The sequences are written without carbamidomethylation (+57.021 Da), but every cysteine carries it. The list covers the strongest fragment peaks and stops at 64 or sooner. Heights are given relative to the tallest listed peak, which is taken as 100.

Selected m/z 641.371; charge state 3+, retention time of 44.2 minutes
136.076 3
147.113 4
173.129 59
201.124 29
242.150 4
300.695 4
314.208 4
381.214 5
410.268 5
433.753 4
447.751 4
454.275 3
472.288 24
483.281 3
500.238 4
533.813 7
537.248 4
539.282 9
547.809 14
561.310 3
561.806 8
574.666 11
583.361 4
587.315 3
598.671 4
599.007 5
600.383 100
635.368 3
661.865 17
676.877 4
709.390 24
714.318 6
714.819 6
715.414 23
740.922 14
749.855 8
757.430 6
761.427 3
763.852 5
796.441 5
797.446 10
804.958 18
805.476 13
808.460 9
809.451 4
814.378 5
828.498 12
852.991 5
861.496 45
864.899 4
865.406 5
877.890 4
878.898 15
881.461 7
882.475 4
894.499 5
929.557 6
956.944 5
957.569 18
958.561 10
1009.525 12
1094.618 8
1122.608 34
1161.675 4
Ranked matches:
#1 TVLQYRPVHIDPISRK (99%)
Formula: C87H144N26O23 | Theoretical neutral mass: 1921.0898 Da | Explained intensity: 56% | Bond coverage: 9 of 15 | Species: Homo sapiens
Ion assignments: immonium Y (136.08), y1 (147.11), a2 (173.13), b2 (201.12), internal LQ (242.15), y5^2+ (300.70), b3 (314.21), internal PISR (454.28), y8^2+ (483.28), b9^2+ (547.81), y14^3+ (574.67), y5-NH3 (583.36), b5-H2O (587.32), y5 (600.38), prec-H2O^3+ (635.37), b11^2+ (661.87), y6 (715.41), y12^2+ (740.92), b6 (761.43), y13-NH3^2+ (796.44), y13^2+ (804.96), y7 (828.50), y14-NH3^2+ (852.99), y14^2+ (861.50), b9 (1094.62), y10 (1161.68)

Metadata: Sample source (organism): Homo sapiens. Conditions of this sample: strain: U2OS; treatment: hydroxyurea; time: 24 h; extract: His10-SUMO-2 conjugate purification (denaturing). Proteins were cut into peptides with trypsin. The method of fragmentation was HCD.